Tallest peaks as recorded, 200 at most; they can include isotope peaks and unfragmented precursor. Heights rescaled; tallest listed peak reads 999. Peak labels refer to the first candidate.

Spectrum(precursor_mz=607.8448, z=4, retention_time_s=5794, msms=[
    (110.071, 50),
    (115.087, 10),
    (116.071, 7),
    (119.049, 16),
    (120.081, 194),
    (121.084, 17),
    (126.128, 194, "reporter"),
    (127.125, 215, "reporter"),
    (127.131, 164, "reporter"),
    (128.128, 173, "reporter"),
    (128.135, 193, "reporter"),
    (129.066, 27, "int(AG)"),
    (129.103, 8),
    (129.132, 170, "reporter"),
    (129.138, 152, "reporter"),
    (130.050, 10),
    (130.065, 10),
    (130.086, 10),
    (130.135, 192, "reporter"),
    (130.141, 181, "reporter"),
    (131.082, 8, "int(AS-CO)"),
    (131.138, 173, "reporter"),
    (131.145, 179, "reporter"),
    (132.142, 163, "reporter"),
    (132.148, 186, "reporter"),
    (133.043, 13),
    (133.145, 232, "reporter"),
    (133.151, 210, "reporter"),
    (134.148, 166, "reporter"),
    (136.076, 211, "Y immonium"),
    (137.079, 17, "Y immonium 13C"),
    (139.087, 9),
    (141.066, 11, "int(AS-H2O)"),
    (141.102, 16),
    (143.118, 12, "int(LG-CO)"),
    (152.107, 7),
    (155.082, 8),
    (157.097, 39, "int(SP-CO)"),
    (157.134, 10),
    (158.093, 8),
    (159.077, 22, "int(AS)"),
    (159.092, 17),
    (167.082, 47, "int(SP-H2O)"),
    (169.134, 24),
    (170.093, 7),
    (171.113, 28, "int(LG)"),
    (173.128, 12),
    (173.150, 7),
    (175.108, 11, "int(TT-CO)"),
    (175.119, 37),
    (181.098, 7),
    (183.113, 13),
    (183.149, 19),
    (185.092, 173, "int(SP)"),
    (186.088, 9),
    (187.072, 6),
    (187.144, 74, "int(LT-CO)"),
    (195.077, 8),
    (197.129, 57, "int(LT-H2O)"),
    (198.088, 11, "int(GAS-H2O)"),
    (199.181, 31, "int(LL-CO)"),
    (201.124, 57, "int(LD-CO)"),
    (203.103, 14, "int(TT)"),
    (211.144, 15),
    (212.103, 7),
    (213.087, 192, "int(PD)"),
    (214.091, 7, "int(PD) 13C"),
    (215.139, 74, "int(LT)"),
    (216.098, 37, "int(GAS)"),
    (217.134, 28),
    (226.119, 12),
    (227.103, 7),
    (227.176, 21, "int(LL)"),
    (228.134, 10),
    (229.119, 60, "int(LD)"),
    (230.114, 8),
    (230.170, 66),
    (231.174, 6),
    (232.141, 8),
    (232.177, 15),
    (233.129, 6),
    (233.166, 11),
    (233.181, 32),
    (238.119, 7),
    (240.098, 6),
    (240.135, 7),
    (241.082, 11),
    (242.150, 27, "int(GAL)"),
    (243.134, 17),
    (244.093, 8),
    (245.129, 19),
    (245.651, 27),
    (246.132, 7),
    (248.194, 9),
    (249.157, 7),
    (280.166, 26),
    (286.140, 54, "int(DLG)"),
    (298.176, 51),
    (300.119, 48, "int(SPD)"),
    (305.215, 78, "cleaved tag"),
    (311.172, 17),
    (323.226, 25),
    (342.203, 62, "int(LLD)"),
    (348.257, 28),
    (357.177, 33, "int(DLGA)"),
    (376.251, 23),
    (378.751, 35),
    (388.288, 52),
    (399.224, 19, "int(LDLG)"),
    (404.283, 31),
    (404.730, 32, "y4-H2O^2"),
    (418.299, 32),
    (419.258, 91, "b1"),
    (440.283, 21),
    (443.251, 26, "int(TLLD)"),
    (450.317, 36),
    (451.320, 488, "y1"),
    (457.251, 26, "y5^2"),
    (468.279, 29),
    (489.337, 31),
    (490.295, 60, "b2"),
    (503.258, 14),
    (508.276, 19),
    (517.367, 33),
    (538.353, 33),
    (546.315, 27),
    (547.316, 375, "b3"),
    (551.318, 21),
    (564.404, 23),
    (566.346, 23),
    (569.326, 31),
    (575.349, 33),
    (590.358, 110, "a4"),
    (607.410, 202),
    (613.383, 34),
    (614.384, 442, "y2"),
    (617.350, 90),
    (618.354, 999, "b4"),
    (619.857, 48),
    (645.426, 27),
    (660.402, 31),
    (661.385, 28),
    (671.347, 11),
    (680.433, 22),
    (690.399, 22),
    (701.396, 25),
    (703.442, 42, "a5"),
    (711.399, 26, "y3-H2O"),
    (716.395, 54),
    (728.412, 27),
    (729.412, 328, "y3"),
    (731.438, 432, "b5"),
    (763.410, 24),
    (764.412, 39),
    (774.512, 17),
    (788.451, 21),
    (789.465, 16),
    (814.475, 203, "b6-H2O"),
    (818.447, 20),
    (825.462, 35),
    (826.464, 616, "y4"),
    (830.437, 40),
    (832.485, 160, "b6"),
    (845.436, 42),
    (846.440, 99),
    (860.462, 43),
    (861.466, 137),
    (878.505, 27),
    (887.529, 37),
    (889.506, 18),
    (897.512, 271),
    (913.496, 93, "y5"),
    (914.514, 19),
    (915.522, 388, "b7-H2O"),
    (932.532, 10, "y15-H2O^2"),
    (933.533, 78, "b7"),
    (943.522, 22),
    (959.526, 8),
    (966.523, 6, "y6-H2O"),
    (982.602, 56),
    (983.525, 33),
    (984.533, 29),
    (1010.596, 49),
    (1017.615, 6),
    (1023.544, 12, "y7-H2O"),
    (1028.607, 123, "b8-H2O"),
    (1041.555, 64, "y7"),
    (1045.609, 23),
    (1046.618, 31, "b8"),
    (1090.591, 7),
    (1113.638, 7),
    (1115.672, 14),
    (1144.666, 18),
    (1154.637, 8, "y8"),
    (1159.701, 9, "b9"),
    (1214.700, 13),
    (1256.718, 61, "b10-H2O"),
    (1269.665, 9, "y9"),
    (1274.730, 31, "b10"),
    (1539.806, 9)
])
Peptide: [TMTpro]-NAGALTTLLDLGASPDYK[TMTpro] [99%]
PTMs: a TMTpro tag on the N-terminus and a TMTpro tag on K18; Formula: C96[13C]14H180N22[15N]4O34; Theoretical neutral mass: 2427.3506 Da; Precursor error: -0.2 ppm; Intensity explained: 74%; Bond coverage: 16 of 17; Observed mass: 2427.350 Da; Residues the ladder does not order: G12-A13
Another precursor seems to contribute: [TMTpro]-YTFEIPFLEAQR (3+), giving y1 175.119, y4 503.258, b2 569.326, b3 716.395, y6 763.410, b4 845.436, y7 860.462

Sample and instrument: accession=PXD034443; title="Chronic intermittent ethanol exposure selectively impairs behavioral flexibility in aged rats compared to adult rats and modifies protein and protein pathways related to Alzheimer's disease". The sample originates from Rattus norvegicus. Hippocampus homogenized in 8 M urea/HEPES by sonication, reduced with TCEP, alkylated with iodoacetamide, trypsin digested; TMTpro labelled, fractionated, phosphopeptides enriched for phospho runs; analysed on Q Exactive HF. Conditions of this sample: material: hippocampus; time: young adult (8 weeks old at start); tmt mix: ethanol gavage and water gavage rats; fraction: 10. Cleaved with trypsin. The instrument in this experiment was Q Exactive HF.